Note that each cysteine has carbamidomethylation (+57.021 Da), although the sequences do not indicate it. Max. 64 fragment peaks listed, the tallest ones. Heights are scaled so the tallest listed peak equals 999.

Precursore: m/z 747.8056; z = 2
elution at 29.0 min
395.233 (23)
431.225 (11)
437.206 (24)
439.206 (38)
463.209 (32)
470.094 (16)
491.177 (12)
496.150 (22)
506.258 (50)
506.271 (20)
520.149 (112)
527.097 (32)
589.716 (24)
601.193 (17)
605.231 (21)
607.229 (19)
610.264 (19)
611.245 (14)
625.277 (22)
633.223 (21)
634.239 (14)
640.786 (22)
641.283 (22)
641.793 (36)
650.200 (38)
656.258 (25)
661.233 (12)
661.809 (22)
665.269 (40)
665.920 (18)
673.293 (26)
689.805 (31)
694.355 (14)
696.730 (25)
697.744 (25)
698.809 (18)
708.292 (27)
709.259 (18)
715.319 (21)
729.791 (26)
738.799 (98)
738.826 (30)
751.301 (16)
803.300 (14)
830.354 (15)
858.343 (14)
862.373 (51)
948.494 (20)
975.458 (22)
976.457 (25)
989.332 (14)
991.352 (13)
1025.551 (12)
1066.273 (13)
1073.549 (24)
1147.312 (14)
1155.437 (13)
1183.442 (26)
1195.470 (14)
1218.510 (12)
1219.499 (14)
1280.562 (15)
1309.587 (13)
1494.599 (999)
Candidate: FEY(+79.97)LLY(+79.97)GHHR, 0.99
Modified residues: phosphorylation on Y3 and phosphorylation on Y6 | Chemical formula: C64H89N17O21P2 | Calculated mass: 1493.5894 Da | Precursor error: +4.8 ppm | Intensity explained: 60% | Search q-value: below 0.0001 | From protein: Zinc finger and BTB domain-containing protein 14 (ZBTB14, O43829) | Location: 265-274 | Species: Homo sapiens | Order taken from the database: F1-E2, L5-Y6, G7-H8, H9-R10
Fragment matches: 506.258 is y4, 862.373 is y6, 975.458 is y7, 1218.510 is y8, 520.149 is b3, 633.223 is b4, 989.332 is b6, 1183.442 is b8, 431.225 is y3-H2O, 665.269 is y9-H2O++, 1155.437 is a8, 698.809 is precursor-H3PO4++, 738.799 is precursor-H2O++, 1494.599 is precursor, 976.457 is y7 isotope

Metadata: Organism(s): Homo sapiens. Conditions of this sample: strain: HEK293T; material: cell lysate; extract: TiO2 phosphopeptide enrichment. Cleavage enzyme: trypsin.